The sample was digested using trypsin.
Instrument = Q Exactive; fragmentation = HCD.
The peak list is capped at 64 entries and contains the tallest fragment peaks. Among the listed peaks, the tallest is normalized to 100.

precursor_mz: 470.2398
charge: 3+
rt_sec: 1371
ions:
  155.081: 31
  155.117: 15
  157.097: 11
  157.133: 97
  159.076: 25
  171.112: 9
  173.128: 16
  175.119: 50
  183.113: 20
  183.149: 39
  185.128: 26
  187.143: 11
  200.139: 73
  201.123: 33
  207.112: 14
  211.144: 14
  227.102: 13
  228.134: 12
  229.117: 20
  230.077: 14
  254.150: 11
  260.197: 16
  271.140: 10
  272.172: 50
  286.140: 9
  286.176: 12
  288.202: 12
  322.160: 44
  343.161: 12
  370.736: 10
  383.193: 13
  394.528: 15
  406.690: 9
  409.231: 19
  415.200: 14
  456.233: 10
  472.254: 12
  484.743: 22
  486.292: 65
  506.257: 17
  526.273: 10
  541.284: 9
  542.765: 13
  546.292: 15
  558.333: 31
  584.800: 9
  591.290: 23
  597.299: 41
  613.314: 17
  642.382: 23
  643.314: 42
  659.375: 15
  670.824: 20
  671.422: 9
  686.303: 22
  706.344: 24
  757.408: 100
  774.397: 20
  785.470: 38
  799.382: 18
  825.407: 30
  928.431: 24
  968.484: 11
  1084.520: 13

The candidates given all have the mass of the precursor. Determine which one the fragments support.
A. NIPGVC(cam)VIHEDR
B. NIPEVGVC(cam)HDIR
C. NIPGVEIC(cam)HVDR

NIPGVEIC(cam)HVDR, candidate C. Matched b and y ions by option: 6 for A, 7 for B and 9 for C.

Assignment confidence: 0.99
Peaks accounted for:
y(1)	175.119
a(2)	200.139
b(2)	228.134
y(10)+++	394.528
y(4)	526.273
y(9)++	542.765
y(10)++	591.290
y(5)	686.303
y(6)	799.382
y(7)	928.431
y(9)	1084.520